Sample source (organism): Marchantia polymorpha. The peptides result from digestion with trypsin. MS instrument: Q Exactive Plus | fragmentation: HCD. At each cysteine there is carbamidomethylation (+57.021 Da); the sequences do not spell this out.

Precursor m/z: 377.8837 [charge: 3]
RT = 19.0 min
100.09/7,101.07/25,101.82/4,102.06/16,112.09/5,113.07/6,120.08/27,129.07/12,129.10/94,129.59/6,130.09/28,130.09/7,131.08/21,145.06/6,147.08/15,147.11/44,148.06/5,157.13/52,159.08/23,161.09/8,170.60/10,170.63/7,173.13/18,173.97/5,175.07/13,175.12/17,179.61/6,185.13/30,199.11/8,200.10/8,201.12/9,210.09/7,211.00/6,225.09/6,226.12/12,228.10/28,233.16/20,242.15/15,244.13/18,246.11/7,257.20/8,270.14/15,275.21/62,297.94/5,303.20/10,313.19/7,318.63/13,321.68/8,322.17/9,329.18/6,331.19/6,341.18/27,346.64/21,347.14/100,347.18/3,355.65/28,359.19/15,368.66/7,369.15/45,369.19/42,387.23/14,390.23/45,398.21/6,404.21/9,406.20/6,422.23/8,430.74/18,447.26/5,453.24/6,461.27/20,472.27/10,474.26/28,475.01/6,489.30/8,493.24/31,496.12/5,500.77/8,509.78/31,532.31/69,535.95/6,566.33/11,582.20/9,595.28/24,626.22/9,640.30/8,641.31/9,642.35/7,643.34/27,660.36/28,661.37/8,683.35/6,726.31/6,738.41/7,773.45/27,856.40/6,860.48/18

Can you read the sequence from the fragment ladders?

A precursor at m/z 377.8837 with charge 3+ means a neutral mass of 1130.629 Da.

y series, C-terminal residue first, counted from water plus a proton (19.018):
y1 147.11: +128.09 = K
y2 275.21: +128.10 = K
y3 390.23: +115.02 = D
y4 461.27: +71.04 = A
y5 532.31: +71.04 = A
y6 660.36: +128.05 = Q
y7 773.45: +113.09 = L/I
y8 860.48: +87.03 = S
Subtracting the last y ion from MH+: 271.16 = a gap (residues unknown)

b series read N-terminus first; origin at a proton (1.007):
b2 185.13: +184.12 = a gap that fits A + L/I (order open)
b4 359.19: +174.06 = a mass that would fit S + S
b5 472.27: +113.08 = L/I

The complement of y 860.48 lies 87.03 from b 185.13: S

Partial sequence: [184.12]SSLQAADKK. Leu and Ile weigh the same, so both are written L.

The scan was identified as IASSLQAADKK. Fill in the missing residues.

IA weighs 184.121, for the gap of 184.12.
Whole peptide: calculated 1130.630 Da, measured 1130.629.

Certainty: 99%
Explained peaks: y1-H2O (129.10), y5 (532.31), y2 (275.21), a2 (157.13), y3 (390.23), y1 (147.11), y10 2+ (509.78), b2 (185.13), y6 (660.36), y1-NH3 (130.09), y9 2+ (474.26), internal-ASS-H2O (228.10), y6-NH3 (643.34), y7 (773.45), b4-H2O (341.18), imm Q (101.07), y4 (461.27), y8 2+ (430.74), y8 (860.48), b4 (359.19), y7 2+ (387.23), b5 (472.27), y6-NH3 2+ (322.17), y10-H2O 2+ (500.77), y2-H2O (257.20), y6-H2O 2+ (321.68), y8-NH3 2+ (422.23), y6-H2O (642.35), internal-LQA (313.19), internal-ASS (246.11), a4 (331.19), internal-SLQ (329.18), y2-NH3 2+ (129.59)